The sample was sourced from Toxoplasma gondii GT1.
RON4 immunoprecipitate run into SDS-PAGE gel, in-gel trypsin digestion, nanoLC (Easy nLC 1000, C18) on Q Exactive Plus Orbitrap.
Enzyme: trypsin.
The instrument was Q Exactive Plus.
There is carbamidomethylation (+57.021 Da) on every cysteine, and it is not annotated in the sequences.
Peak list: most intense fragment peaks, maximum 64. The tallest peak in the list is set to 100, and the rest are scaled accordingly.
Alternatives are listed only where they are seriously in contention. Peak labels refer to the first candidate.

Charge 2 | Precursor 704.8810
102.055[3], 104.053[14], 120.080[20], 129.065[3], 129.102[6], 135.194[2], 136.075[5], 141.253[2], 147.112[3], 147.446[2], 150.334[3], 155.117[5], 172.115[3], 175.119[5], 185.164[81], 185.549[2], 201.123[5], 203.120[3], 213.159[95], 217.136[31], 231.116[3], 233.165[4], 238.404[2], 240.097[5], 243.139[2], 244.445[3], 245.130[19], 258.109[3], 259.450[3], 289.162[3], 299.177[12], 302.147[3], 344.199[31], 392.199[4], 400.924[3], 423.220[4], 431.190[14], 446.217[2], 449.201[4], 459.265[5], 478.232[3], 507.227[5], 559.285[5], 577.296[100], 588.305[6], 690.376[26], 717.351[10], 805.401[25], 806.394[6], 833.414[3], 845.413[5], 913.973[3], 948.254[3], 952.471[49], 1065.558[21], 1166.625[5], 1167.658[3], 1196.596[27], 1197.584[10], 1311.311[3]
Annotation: 102.055 Imm-E | 104.053 Imm-M | 120.080 Imm-F | 129.102 y1-H2O | 147.112 y1 | 185.164 a2 | 203.120 internal VM-CO | 213.159 b2 | 217.136 internal ML-CO | 231.116 internal VM | 245.130 internal ML | 302.147 internal PGF | 344.199 b3 | 392.199 internal MLF | 423.220 y3 | 431.190 internal PGFE | 507.227 internal MLFD | 559.285 y5-H2O | 577.296 y5 | 690.376 y6 | 805.401 y7 | 952.471 y8 | 1065.558 y9 | 1196.596 y10
Interpretation: IVMLFDLPGFEK [99%]
Calculated mass: 1407.7472 Da | Error: +0.2 ppm | Explained intensity: 80% | Bonds covered: 8 of 11 | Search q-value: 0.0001 | From protein: Heat shock protein HSP21 (TGGT1_312600, S7UTP6) | Location: 96-107 | Order not fixed by the main ion series: I1-V2, P8-G9, F10-E11